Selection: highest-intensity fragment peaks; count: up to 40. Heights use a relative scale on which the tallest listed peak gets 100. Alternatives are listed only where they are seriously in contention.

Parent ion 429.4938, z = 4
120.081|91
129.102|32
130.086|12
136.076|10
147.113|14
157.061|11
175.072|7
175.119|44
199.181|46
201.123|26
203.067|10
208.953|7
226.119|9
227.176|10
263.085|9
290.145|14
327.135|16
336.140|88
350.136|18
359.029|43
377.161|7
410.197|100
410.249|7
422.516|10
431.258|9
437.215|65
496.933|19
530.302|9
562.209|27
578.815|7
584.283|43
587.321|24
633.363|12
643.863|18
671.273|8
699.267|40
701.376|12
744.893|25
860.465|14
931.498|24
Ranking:
1. LISDINKAWERLEK (confidence 99%)
Modifications: none
Chemical formula: C77H127N21O23
Monoisotopic mass: 1713.9414 Da
Share of listed intensity explained: 27%
Stretches of unproven order: W9-E13
Explained peaks: 147.11 is y1 | 860.47 is y6 | 931.50 is y7 | 530.30 is y8 2+ | 587.32 is y9 2+ | 643.86 is y10 2+ | 701.38 is y11 2+ | 744.89 is y12 2+ | 496.93 is y12 3+ | 227.18 is b2 | 129.10 is y1-H2O | 130.09 is y1-NH3 | 578.82 is y9-NH3 2+ | 199.18 is a2

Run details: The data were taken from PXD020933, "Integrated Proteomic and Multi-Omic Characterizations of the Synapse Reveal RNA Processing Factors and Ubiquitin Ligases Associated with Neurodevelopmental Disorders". The study's record names Homo sapiens and Mus musculus. Proteins were subjected to digestion with trypsin. Tandem mass spectra were obtained on Q Exactive by means of HCD fragmentation.